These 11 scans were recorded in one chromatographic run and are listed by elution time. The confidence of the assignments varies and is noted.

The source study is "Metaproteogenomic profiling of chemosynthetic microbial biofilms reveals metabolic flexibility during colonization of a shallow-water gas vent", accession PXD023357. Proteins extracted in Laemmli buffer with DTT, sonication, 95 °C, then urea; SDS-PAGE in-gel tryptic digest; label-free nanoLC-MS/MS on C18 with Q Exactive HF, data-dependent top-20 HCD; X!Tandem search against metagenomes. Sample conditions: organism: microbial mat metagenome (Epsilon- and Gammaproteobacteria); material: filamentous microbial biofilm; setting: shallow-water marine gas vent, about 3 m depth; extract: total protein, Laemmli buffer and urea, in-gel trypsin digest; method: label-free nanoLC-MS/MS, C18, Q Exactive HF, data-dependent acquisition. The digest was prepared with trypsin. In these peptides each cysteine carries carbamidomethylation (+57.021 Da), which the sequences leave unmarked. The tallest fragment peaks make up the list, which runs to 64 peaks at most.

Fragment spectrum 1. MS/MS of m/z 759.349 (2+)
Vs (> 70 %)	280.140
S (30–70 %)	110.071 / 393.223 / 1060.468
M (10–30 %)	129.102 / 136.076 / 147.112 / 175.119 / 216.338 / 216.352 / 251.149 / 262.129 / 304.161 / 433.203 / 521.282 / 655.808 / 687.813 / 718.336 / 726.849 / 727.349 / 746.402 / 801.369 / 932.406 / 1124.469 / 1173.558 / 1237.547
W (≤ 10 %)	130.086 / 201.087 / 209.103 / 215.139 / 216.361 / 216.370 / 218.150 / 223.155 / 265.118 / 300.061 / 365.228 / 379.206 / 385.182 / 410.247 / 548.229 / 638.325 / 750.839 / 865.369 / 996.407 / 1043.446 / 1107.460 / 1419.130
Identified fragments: y1 +R = 175.119; y2 +E = 304.161; y3 +E = 433.203; y4 +D = 548.229; y6 +AV = 718.336; y7 +M[Oxidation] = 865.369; y8 +M = 996.407; y9 +Q = 1124.469; y10 +L = 1237.547; y11++ +H = 687.813; b3 +AAH = 280.140; b4 +L = 393.223; b5 +Q = 521.282; y7-CH4SO = 801.369; y8-CH4SO = 932.406; y9-CH4SO = 1060.468; y10-CH4SO = 1173.558; y11-CH4SO++ = 655.808; b3-H2O = 262.129; a4 = 365.228; p-CH4SO++ = 726.849; internal AH = 209.103; internal HL-CO = 223.155; internal HL = 251.149; internal HLQ = 379.206; H immonium = 110.071; p-CH4SO++ iso1 = 727.349
Top candidate: AAHLQMM[Oxidation]AVDEER as its M+1 isotope, 95%
Modified residues: oxidation on M7
Residues the ladder does not order: A8-V9

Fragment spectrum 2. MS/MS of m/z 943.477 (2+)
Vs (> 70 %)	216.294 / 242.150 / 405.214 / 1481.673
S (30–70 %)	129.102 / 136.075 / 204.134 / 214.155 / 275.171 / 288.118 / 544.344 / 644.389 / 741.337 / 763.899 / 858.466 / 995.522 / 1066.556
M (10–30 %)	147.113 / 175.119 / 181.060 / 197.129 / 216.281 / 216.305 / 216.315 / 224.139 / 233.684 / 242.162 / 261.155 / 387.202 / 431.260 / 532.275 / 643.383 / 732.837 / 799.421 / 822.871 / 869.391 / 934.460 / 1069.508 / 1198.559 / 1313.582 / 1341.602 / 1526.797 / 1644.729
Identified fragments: y1 +K = 147.113; y2 +G = 204.134; y3 +A = 275.171; y5 +GV = 431.260; y6 +I = 544.344; y10 = 858.466; y11 +H = 995.522; y12 +A = 1066.556; y16 = 1526.797; y16++ = 763.899; y17++ +A = 799.421; b3 +ATD = 288.118; b14 = 1341.602; y1-H2O = 129.102; p-NH3++ = 934.460; internal PTYVA = 532.275; Y immonium = 136.075
Top candidate: ATDAPTYVAHGAADIGVAGK as its M+1 isotope, 99%
Modified residues: none
Residues the ladder does not order: A1-D3, P5-V8, G11-D14, G16-V17

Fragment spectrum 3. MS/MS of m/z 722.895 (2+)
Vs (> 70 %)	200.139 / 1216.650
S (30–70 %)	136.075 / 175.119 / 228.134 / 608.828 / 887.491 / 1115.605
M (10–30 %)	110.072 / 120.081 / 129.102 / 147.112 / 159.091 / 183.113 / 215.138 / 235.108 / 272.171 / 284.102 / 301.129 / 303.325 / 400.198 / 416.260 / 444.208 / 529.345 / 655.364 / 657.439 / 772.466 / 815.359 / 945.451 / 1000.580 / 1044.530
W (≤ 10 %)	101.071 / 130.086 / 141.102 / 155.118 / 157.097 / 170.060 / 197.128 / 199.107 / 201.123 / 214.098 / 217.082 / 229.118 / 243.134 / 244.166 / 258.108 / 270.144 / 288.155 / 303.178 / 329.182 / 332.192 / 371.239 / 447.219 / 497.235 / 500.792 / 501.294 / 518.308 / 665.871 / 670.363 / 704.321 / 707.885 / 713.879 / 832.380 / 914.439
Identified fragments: y1 +R = 175.119; y2 +Q = 303.178; y3 +I = 416.260; y4 +I = 529.345; y5 +K = 657.439; y6 +D = 772.466; y7 +D = 887.491; y8 +I = 1000.580; y8++ = 500.792; y9 +D = 1115.605; y10 +T = 1216.650; y10++ = 608.828; b2 +NI = 228.134; b3 +T = 329.182; b4 +D = 444.208; a2 = 200.139; p-NH3++ = 713.879; internal IT-H2O = 197.128; internal DI-CO = 201.123; internal IT = 215.138; internal TD = 217.082; internal DI = 229.118; Q immonium = 101.071; y8++ iso1 = 501.294
Top candidate: NITDIDDKIIQR as its M+1 isotope, 99%
Modified residues: none
Residues the ladder does not order: N1-I2

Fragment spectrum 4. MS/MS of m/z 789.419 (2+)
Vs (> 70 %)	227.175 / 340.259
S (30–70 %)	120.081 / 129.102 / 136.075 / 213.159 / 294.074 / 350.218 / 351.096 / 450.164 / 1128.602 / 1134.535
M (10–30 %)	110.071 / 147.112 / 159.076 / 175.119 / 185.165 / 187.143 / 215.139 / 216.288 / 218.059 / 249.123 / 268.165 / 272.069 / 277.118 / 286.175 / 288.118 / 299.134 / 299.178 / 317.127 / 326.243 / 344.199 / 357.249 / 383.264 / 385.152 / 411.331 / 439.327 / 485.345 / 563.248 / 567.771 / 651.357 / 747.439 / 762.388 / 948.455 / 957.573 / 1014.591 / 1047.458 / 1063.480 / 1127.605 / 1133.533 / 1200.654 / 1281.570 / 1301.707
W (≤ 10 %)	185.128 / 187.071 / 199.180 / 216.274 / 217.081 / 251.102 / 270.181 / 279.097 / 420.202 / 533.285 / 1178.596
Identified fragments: y1 +K = 147.112; y3 +PI = 357.249; y4 +K = 485.345; y6 +FD = 747.439; y8 +PI = 957.573; y9 +G = 1014.591; y11 +GE = 1200.654; y12 +T = 1301.707; y12++ = 651.357; b2 +FQ[Deamidated] = 277.118; y1-H2O = 129.102; a2 = 249.123; F immonium = 120.081
Top candidate: FQ[Deamidated]TGEGPIFDKPIK, 70% or FQTGEGPIFDKPIK as its M+1 isotope, 20%

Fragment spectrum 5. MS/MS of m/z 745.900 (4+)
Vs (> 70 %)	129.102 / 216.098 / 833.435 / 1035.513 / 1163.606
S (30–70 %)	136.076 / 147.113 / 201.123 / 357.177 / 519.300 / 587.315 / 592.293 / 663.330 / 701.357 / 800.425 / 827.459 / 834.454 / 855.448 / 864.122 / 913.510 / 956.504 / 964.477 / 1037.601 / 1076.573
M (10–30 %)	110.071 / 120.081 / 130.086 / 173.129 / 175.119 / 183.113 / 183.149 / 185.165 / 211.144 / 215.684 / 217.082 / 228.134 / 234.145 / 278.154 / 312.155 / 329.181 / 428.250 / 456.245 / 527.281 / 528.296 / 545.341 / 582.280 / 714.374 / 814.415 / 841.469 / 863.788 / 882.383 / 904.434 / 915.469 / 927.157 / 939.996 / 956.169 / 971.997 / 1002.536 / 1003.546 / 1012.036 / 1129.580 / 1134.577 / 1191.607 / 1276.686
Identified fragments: y1 +K = 147.113; y2 +M = 278.154; y4 +HI = 528.296; y5 +W = 714.374; y6 +L = 827.459; y8 +PI = 1037.601; y8++ = 519.300; b2 +LS = 201.123; b8 = 904.434; b10 +PK = 1129.580; y1-H2O = 129.102; y1-NH3 = 130.086; b2-H2O = 183.113; b3-H2O = 312.155; a2 = 173.129; H immonium = 110.071
Top candidate: LSEETSTRPKPMVEIGGKPILWHIMK as its M+3 isotope, 90%
Modified residues: none
Residues the ladder does not order: L1-S2, E3-R8, P9-K10, P11-K18, P19-I20, H23-I24

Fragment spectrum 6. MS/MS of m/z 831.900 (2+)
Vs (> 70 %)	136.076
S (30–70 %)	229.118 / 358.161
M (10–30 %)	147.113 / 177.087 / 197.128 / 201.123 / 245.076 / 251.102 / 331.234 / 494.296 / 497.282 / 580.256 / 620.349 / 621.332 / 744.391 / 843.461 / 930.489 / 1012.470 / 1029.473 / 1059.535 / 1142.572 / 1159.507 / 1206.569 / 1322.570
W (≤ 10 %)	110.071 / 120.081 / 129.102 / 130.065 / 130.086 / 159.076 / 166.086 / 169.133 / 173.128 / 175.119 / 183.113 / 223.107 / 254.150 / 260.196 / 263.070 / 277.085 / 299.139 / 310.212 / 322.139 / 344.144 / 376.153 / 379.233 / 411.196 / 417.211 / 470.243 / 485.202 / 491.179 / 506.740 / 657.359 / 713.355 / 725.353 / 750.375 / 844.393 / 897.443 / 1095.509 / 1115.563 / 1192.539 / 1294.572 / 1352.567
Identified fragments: -
Top candidate: unknown

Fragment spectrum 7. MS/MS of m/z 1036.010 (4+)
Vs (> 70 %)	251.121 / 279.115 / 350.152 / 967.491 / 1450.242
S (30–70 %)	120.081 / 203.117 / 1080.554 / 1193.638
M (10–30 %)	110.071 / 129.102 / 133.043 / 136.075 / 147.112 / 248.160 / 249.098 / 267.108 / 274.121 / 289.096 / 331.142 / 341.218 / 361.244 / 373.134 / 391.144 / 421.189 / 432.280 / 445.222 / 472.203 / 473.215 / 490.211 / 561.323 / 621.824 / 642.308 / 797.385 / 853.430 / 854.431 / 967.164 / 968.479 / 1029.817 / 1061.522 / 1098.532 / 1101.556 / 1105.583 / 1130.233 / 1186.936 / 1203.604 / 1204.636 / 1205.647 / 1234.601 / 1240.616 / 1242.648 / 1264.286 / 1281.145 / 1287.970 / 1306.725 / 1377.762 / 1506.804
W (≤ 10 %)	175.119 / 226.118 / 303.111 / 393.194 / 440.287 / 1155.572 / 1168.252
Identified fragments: y1 +K = 147.112; y2 +T = 248.160; y3 +L = 361.244; y4 +A = 432.280; y5 +E = 561.323; y7 +YE = 853.430; y9 +LN = 1080.554; y10 +L = 1193.638; y11 +L = 1306.725; y12 +A = 1377.762; y13 +E = 1506.804; b2 +FM = 279.115; y1-H2O = 129.102; a2 = 251.121; internal ACG = 289.096; internal CGL = 331.142; internal LLN = 341.218; H immonium = 110.071; F immonium = 120.081; C(cam) immonium = 133.043; Y immonium = 136.075; y7 iso1 = 854.431
Top candidate: FMSACGLSSDAVPQLHQTTIYTSHEALLLNYEEALTK as its M+2 isotope, 90%
Modified residues: only the fixed ones
Residues the ladder does not order: F1-M2, S3-H24, L29-N30, Y31-E32

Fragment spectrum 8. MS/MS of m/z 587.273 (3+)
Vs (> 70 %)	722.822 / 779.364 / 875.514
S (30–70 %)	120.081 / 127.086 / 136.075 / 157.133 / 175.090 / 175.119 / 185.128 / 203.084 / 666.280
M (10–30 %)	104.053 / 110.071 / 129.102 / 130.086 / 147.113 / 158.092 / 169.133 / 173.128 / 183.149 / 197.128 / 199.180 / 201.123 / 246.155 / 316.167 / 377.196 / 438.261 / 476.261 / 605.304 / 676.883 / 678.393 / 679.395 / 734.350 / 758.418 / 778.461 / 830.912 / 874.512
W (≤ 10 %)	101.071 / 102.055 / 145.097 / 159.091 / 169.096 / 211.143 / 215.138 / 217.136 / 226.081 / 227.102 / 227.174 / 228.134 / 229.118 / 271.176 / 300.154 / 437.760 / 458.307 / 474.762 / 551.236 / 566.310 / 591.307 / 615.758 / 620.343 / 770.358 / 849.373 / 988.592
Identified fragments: y1 +R = 175.119; y3 +AM = 377.196; y4 +V = 476.261; y5 +E = 605.304; y6 +E = 734.350; y7 +D = 849.373; y10++ +E[Cation:Na]MV = 615.758; y11++ +T = 666.280; y12++ +L = 722.822; y13++ +L = 779.364; b2 +AM = 203.084; b3 +L = 316.167; y1-NH3 = 158.092; y13-H2O++ = 770.358; a2 = 175.090; internal EVA = 300.154; E immonium = 102.055; M immonium = 104.053
Top candidate: AMLLTEMVDEEVAMR plus a sodium ion in place of a proton (+21.982 Da), site not determined, 90%

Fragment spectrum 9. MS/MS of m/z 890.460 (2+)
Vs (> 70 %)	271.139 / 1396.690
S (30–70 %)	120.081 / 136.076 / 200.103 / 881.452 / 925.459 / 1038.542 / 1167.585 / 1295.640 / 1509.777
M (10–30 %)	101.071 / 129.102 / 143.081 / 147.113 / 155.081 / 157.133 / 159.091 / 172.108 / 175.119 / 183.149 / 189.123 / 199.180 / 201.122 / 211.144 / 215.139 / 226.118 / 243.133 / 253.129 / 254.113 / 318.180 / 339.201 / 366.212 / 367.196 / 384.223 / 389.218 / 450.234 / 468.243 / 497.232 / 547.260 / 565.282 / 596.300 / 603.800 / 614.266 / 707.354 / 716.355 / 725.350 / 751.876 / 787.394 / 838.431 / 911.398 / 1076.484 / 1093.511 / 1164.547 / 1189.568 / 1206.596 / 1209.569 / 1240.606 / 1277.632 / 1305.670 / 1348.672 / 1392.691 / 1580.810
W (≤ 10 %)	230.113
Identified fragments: y2 +AV = 189.123; y9 = 838.431; y10 +S = 925.459; y11 +I = 1038.542; y12 +E = 1167.585; y13 +Q = 1295.640; y14 +T = 1396.690; y15 +I = 1509.777; y16 +A = 1580.810; b2 +QA = 200.103; b3 +A = 271.139; b4 +I = 384.223; b10 = 1093.511; b11 +I = 1206.596; b12 +V = 1305.670; b13 +S = 1392.691; y13-H2O = 1277.632; b3-H2O = 253.129; b3-NH3 = 254.113; b4-H2O = 366.212; b4-NH3 = 367.196; b5-NH3 = 468.243; b6-NH3 = 596.300; b7-NH3 = 725.350; b10-NH3 = 1076.484; b11-NH3 = 1189.568; a1 = 101.071; a2 = 172.108; p-H2O++ = 881.452; internal AA = 143.081; internal IS = 201.122; internal IT = 215.139; internal TQ = 230.113; internal EI = 243.133
Top candidate: QAAITQEISEIVSGAAAV and a sodium ion in place of a proton (+21.982 Da), position not fixed by the fragments, 90%

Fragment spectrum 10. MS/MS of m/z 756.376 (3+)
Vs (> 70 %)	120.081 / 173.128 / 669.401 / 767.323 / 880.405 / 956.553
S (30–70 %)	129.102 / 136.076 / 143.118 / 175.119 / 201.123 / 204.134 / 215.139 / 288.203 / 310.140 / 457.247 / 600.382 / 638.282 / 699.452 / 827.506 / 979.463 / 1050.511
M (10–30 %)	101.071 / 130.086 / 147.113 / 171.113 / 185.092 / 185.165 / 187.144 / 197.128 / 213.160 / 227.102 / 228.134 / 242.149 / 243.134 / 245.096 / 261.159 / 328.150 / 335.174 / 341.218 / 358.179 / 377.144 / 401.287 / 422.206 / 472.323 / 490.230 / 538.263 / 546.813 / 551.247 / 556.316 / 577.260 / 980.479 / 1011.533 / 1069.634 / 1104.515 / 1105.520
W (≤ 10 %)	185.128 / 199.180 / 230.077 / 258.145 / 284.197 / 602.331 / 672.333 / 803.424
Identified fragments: y1 +K = 147.113; y2 +G = 204.134; y3 +M = 335.174; y4 +S = 422.206; y5 +E = 551.247; y6 +S = 638.282; y7 +E = 767.323; y8 +L = 880.405; y10 +AV = 1050.511; b2 +SL = 201.123; b5 +NDF = 577.260; b7 +LI = 803.424; b10 +EN[Deamidated]G = 1104.515; y1-H2O = 129.102; y1-NH3 = 130.086; b6-H2O = 672.333; a2 = 173.128; internal GIA = 242.149; internal IAV = 284.197; internal GIAV = 341.218; internal NDF = 377.144; internal LNDF = 490.230; F immonium = 120.081; b10 iso1 = 1105.520
Top candidate: SLNDFLIEN[Deamidated]GIAVLESESMGK, 90%
Modified residues: deamidation on N9
Residues the ladder does not order: S1-L2, N3-F5, E8-G10, A12-V13

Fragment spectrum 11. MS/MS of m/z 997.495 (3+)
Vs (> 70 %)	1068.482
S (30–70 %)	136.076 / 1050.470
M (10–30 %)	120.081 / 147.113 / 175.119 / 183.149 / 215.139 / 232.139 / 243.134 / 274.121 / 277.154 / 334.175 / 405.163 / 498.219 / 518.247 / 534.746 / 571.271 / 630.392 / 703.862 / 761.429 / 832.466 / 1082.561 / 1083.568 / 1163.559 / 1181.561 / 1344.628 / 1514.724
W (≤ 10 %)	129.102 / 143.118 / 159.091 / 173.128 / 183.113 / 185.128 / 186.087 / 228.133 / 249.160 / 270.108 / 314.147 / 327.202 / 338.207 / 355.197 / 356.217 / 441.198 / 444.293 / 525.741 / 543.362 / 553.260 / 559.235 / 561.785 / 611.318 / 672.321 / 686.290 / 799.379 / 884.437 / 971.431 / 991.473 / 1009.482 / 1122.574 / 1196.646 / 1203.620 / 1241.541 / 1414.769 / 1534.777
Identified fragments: y1 +R = 175.119; y2 +G = 232.139; y4 +IV = 444.293; y5 +V = 543.362; y6 +S = 630.392; y7 +M = 761.429; y8 +A = 832.466; y10 +SY = 1082.561; b2 +EI = 243.134; b3 +L = 356.217; b3-H2O = 338.207; a2 = 215.139; Y immonium = 136.076; y10 iso1 = 1083.568
Top candidate: EILPISLEDEM[Oxidation]Q[Deamidated]QSYLSYAMSVIVGR as its M+2 isotope, 35% or EILPISLEDEM[Oxidation]QQ[Deamidated]SYLSYAMSVIVGR as its M+2 isotope, 35% or EILPISLEDEM[Oxidation]QQSYLSYAMSVIVGR as its M+3 isotope, 20%